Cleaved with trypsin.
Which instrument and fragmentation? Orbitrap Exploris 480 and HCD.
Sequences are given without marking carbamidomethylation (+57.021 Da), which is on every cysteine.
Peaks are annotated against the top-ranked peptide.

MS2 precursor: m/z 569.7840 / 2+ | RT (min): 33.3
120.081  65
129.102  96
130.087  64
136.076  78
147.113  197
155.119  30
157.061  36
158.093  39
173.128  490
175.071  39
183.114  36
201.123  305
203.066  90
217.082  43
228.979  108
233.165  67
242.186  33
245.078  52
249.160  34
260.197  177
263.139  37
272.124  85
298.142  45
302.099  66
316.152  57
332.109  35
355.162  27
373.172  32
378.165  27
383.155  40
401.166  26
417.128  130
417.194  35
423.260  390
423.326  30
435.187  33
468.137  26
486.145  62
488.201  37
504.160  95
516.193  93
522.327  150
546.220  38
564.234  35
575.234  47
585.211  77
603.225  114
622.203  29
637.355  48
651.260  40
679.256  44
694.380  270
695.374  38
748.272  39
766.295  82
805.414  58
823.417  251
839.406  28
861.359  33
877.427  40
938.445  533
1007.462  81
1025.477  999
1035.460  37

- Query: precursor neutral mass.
  The m/z less the proton mass (1.00728), all multiplied by 2, is 1137.553 Da.

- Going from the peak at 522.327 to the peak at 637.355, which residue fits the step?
  A gap of 115.028 fits aspartate (D), residue mass 115.027.

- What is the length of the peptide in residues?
  The peptide is 10 residues long.

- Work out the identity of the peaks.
  147.11 y1 +K
260.20 y2 +L
423.26 y3 +Y
522.33 y4 +V
637.36 y5 +D
694.38 y6 +G
823.42 y7 +E
938.45 y8 +D
1025.48 y9 +S
201.12 b2 +IS
316.15 b3 +D
129.10 y1-H2O
130.09 y1-NH3
242.19 y2-H2O
805.41 y7-H2O
1007.46 y9-H2O
183.11 b2-H2O
298.14 b3-H2O
861.36 b8-H2O
173.13 a2
175.07 internal SD-CO
203.07 internal SD
217.08 internal DE-CO
245.08 internal DE
263.14 internal VY
272.12 internal GDV
302.10 internal DEG
332.11 internal SDE
378.17 internal DVY
401.17 internal EGDV
417.13 internal DEGD
435.19 internal GDVY
136.08 immonium Y

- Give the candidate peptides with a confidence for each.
  ISDEGDVYLK 0.99

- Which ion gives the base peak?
  m/z 1025.477 = y9; the last 9 residues (SDEGDVYLK), charge 1+.

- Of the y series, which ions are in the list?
  y1, y2, y3, y4, y5, y6, y7, y8 and y9.

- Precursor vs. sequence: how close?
  The calculated m/z equals 569.7850; accordingly, the error equals -1.7 ppm.